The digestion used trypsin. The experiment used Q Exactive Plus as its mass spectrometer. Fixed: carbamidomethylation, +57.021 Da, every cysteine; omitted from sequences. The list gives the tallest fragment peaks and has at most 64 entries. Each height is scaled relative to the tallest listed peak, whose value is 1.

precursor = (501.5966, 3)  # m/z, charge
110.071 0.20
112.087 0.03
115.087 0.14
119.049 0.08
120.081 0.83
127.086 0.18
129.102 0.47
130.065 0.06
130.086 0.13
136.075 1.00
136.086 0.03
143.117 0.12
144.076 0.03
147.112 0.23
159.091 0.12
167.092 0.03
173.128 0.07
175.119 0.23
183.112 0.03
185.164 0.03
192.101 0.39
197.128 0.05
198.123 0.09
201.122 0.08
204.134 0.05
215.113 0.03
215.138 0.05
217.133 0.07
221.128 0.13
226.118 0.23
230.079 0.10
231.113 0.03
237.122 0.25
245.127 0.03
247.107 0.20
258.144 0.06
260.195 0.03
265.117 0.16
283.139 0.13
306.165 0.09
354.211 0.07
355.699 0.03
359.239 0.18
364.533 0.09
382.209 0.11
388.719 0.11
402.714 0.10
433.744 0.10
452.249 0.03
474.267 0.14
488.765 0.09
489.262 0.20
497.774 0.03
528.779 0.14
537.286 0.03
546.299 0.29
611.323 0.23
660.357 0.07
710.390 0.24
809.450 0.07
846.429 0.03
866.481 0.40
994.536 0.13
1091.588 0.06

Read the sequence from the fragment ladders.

At charge 3+, a precursor m/z of 501.5966 gives a neutral mass of 1501.768 Da.

y ions in order from the C-terminus, measured from water plus a proton (19.018):
y1 175.119: +156.101 = R
y3 359.239: +184.120 = perhaps A + L/I (order unknown)
y4 474.267: +115.028 = D
y5 611.323: +137.056 = H
y6 710.390: +99.067 = V
y7 809.450: +99.060 = V
y8 866.481: +57.031 = G
y9 994.536: +128.055 = Q
y10 1091.588: +97.052 = P
Taking the last y ion from MH+ leaves 411.19 = an unread stretch

So far the sequence reads <gap 411.19>PQGVVHD<gap 184.120>R, with masses in place of the unread parts.

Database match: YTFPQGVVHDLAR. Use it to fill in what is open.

411.19 Da is YTF, whose residues add up to 411.179.
184.120 Da is LA, whose residues add up to 184.121.
Peptide mass: 1501.768 Da (calculated).

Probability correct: 99%
Fragment assignments: {"136.075": "imm(Y)", "120.081": "imm(F)", "866.481": "y8", "546.299": "y10^2+", "237.122": "a2", "710.390": "y6", "611.323": "y5", "175.119": "y1", "226.118": "int(PQ)", "489.262": "y9-17^2+", "247.107": "b2-18", "110.071": "imm(H)", "359.239": "y3", "265.117": "b2", "474.267": "y4", "994.536": "y9", "283.139": "int(PQG)", "382.209": "int(PQGV)", "433.744": "y8^2+", "364.533": "y10^3+", "306.165": "y5^2+", "488.765": "y9-18^2+", "198.123": "int(PQ-28)", "217.133": "int(FP-28)", "809.450": "y7", "1091.588": "y10", "497.774": "y9^2+", "112.087": "imm(R-17)", "355.699": "y6^2+", "245.127": "int(FP)"}